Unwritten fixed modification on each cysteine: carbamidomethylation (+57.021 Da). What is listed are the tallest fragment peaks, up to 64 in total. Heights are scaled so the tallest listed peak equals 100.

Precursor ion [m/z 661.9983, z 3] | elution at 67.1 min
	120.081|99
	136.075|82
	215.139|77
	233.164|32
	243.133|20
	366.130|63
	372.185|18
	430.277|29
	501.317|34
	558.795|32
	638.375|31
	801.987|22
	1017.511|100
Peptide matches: {"ELFISDYVDTYHAAALR": "90%"}
Precursor mass error: -0.4 ppm; Share of listed intensity explained: 89%; Bonds covered: 6 of 16; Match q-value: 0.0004; From protein: Arginine-glutamic acid dipeptide repeats protein (RERE, Q9P2R6); Residues the ladder does not order: E1-L2, F3-Y7, D9-Y11, A14-R17
Assigned peaks:
	120.081|99 (imm(F))
	136.075|82 (imm(Y))
	215.139|77 (a2)
	233.164|32 (n/a)
	243.133|20 (b2)
	366.130|63 (internal SDY)
	372.185|18 (n/a)
	430.277|29 (y4)
	501.317|34 (y5)
	558.795|32 (y10++)
	638.375|31 (y6)
	801.987|22 (n/a)
	1017.511|100 (y9)

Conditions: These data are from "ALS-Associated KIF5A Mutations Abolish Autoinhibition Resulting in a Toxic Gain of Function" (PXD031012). Taxon: Homo sapiens. Recorded for this sample: strain: SK-N-AS; material: cell lysate; genotype: V5-KIF5A wild type; treatment: anti-V5 immunoprecipitation; time: 24 h after transfection; extract: V5 immunoprecipitate eluate; method: nanoLC C18, positive mode, DDA, Q Exactive. Digestion protease: trypsin.